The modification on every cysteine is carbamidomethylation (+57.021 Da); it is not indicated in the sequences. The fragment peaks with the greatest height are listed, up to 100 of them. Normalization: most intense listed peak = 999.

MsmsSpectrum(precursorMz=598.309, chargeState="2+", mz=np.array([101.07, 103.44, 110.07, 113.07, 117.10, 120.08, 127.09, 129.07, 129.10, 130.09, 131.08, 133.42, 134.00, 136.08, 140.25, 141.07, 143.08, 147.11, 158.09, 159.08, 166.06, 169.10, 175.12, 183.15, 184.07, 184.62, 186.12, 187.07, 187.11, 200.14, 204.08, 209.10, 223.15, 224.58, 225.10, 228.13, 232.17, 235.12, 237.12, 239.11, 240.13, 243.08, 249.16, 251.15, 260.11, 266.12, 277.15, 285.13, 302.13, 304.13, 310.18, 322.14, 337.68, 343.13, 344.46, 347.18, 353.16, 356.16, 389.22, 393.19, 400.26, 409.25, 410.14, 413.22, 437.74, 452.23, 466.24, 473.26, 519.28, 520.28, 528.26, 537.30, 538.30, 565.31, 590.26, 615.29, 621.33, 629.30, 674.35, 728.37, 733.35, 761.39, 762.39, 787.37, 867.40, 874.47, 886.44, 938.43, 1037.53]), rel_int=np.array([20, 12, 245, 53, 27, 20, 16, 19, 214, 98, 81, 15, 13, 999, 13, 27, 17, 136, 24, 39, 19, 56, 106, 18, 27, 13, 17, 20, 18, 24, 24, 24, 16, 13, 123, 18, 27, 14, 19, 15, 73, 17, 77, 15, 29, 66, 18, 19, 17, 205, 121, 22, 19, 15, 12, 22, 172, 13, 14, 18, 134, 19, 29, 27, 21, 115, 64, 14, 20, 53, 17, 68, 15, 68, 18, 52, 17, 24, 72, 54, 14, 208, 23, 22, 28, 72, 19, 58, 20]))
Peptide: GTYISHQVYK
Probability: 99%
Modifications: none
Molecular formula: C55H82N14O16
Theoretical neutral mass: 1194.6033 Da
Cleavages seen: 8 of 9
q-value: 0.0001
Protein match: Gamma-butyrobetaine dioxygenase (NCU12046, V5IKT0)
Location: 621-630
Protein's organism: Neurospora crassa
Precursor neutral mass: 1194.603 Da
Residues the ladder does not order: G1-T2
Marked peaks: Imm-Y 136.08 | Imm-H 110.07 | y1-H2O 129.10 | y6 761.39 | b3-H2O 304.13 | int(SHQ) 353.16 | y1 147.11 | int(SH) 225.10 | y2 310.18 | int(SHQV) 452.23 | y1-NH3 130.09 | a2 131.08 | int(YI-CO) 249.16 | y7 874.47 | y5 674.35 | y4 537.30 | int(HQ) 266.12 | int(ISHQ) 466.24 | y4-NH3 520.28 | b2 159.08 | b2-H2O 141.07 | int(QV-CO) 200.14 | b3 322.14 | b7 787.37 | y7++ 437.74 | Imm-Q 101.07 | y8 1037.53 | y8++ 519.28 | b8 886.44 | y5++ 337.68 | y3 409.25 | int(QV) 228.13 | int(YI) 277.15 | int(HQVY) 528.26

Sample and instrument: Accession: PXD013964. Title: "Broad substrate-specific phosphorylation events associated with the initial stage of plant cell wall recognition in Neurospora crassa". This one is from Neurospora crassa. Mycelia lysed, reduced, alkylated, trypsin digested, C18 desalted; 200 µg peptides enriched for phosphopeptides by Fe3+-NTA IMAC; label-free LC-MS/MS on Q Exactive (HF) for global and phospho-proteome. Enzyme: trypsin.